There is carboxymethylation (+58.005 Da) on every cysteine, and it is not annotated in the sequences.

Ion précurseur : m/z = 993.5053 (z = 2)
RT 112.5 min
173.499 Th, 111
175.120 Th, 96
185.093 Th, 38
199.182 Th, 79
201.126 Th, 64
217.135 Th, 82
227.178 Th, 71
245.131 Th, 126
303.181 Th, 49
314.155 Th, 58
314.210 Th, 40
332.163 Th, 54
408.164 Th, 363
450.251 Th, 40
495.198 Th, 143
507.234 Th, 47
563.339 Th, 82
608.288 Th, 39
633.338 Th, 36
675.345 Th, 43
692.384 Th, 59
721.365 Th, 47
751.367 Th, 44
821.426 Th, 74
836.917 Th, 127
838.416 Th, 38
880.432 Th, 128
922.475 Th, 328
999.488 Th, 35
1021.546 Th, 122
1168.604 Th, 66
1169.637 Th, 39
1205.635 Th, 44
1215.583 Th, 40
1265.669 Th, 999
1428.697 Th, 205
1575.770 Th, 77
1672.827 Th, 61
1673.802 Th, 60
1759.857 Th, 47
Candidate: LLSPFM(diox)PFVTEELFQR - probable
Modified residues: dioxidation on M6 | Precursor error: -0.4 ppm | Explained intensity: 89% | Bond coverage: 14 of 15 | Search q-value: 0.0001 | Measured neutral mass: 1984.996 Da
Interpreted peaks: y1 (175.120) | internal SP (185.093) | a2 (199.182) | internal LS (201.126) | internal PF-CO (217.135) | b2 (227.178) | internal PF (245.131) | y2 (303.181) | internal SPF-H2O (314.155) | b3 (314.210) | internal SPF (332.163) | internal PFM(diox) (408.164) | y3 (450.251) | internal SPFM(diox) (495.198) | internal M(diox)PFV (507.234) | y4 (563.339) | y10++ (633.338) | y5 (692.384) | b6 (721.365) | y6 (821.426) | y13++ (836.917) | y14++ (880.432) | y7 (922.475) | y8 (1021.546) | y9 (1168.604) | y10 (1265.669) | y11 (1428.697) | y12 (1575.770) | y13 (1672.827) | y14 (1759.857)

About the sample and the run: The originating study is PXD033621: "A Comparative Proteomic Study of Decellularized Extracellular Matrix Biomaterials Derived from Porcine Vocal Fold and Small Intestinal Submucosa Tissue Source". Species of origin: Sus scrofa. Sample details: material: small intestinal submucosa; treatment: decellularized (commercial). Digestion protease: trypsin. Acquired on Orbitrap Fusion.